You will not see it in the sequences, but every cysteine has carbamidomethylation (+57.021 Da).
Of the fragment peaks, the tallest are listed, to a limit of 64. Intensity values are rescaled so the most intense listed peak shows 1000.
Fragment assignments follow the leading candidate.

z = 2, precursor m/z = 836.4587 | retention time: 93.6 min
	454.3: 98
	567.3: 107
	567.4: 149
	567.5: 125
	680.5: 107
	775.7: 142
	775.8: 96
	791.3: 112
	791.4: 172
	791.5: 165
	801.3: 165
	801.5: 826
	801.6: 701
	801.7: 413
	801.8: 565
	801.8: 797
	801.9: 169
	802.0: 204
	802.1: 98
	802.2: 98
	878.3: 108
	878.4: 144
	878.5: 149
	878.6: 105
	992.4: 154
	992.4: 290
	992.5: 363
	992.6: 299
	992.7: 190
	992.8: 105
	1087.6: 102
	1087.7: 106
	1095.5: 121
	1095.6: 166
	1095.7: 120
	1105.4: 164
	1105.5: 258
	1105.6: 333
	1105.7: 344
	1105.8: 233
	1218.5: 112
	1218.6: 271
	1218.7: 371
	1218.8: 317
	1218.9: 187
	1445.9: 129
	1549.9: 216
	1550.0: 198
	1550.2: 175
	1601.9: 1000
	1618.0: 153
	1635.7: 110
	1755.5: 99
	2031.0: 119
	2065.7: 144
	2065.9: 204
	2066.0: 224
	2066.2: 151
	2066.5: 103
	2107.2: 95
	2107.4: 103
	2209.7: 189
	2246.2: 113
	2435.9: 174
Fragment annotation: b(5) (454.3); b(6) (567.4); b(7) (680.5); y(7) (791.4); y(8) (878.5); y(9) (992.5); y(10)-H2O (1087.7); y(10) (1105.7); y(11) (1218.7); y(14) (1445.9)
Top hit: LIGGIILNSGDIAEMR
Estimated probability: 0.90
Intensity explained: 14%
Bonds covered: 6 of 15
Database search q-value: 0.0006
Measured neutral mass: 1670.903 Da
Residues the ladder does not order: G3-I5, G10-R16

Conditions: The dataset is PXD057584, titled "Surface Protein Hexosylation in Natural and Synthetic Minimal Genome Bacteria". Species in the dataset: Mycoplasmoides genitalium G37 and Mycoplasma mycoides subsp. capri str. GM12. Sample details: strain: JCVI-Syn3A; material: membrane-enriched cell fraction; genotype: synthetic minimal genome; medium: SP4 medium with 3 mg/mL maltose; time: stationary phase; extract: trypsin/Lys-C digest, C18 cleanup. For digestion, trypsin was used. Instrument used: LTQ Orbitrap Velos Pro. Low-resolution MS/MS; allow 0.5 m/z on fragment masses.